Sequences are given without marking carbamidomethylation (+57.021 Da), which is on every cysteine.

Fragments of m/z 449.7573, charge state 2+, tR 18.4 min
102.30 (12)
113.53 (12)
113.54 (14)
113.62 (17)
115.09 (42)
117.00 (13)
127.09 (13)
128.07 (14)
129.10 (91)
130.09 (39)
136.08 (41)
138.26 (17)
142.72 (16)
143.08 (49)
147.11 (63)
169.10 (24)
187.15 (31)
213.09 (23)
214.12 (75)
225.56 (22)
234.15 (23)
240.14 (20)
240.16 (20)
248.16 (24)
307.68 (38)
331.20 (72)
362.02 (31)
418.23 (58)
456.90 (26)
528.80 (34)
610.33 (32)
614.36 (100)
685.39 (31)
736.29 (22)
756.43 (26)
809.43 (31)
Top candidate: AAAAPVSPSK - 0.99
Mods: none | Error: +9.0 ppm | Intensity explained: 62% | Bonds covered: 7 of 9 | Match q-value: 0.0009 | Neutral mass: 897.500 Da | Cleavage: one end was not made by the enzyme | Order not shown by the fragments: P5-V6
Annotation: y6 = 614.36, y1-H2O = 129.10, b3 = 214.12, y3 = 331.20, y1 = 147.11, y4 = 418.23, b2 = 143.08, a2 = 115.09, y1-NH3 = 130.09, y6^2 = 307.68, y7 = 685.39, y8 = 756.43, internal AP = 169.10, y2 = 234.15, internal AAP = 240.14

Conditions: Enzymatic digestion was performed using trypsin. The instrument in this experiment was Orbitrap Fusion Lumos; ions were fragmented by HCD.